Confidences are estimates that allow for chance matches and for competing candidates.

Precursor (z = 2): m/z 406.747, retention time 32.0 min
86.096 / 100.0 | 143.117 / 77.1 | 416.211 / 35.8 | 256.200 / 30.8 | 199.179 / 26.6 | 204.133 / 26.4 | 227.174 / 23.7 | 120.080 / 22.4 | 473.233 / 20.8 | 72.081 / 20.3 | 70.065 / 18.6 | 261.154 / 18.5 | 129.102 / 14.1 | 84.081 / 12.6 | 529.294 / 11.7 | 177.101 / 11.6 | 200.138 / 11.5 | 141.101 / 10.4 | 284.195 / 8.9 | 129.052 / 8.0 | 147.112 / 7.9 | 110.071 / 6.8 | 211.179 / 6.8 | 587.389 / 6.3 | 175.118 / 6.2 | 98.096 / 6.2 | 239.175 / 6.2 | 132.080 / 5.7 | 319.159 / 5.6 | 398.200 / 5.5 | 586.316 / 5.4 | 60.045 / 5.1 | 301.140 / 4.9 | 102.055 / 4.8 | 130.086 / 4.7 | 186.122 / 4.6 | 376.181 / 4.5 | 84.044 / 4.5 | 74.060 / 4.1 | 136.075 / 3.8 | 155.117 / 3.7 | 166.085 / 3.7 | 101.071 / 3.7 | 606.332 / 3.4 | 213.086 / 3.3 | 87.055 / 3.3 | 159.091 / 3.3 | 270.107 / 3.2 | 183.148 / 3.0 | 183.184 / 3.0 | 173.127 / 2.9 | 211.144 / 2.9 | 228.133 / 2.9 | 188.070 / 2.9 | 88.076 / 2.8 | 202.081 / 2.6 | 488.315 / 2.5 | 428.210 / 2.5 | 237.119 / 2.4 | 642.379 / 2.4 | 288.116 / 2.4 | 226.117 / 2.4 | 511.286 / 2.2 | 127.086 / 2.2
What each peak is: 70.065 Imm-P; 84.081 Imm-K-NH3; 86.096 Imm-L/I; 129.102 y1-H2O; 130.086 y1-NH3; 143.117 a1; 147.112 y1; 183.148 internal-IP-CO; 186.122 y2-H2O; 199.179 internal-LI-CO; 204.133 y2; 211.144 internal-IP; 213.086 internal-PD; 227.174 internal-LI; 256.200 a2; 270.107 internal-PDG; 284.195 b2; 319.159 y3; 398.200 y4-H2O; 416.211 y4; 511.286 y5-H2O; 529.294 y5; 642.379 y6
Peptide matches:
1. [Carbamidomethyl]-LLIPDGK (moderate, 75%)

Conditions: The sample was digested using trypsin. Fragmentation by HCD.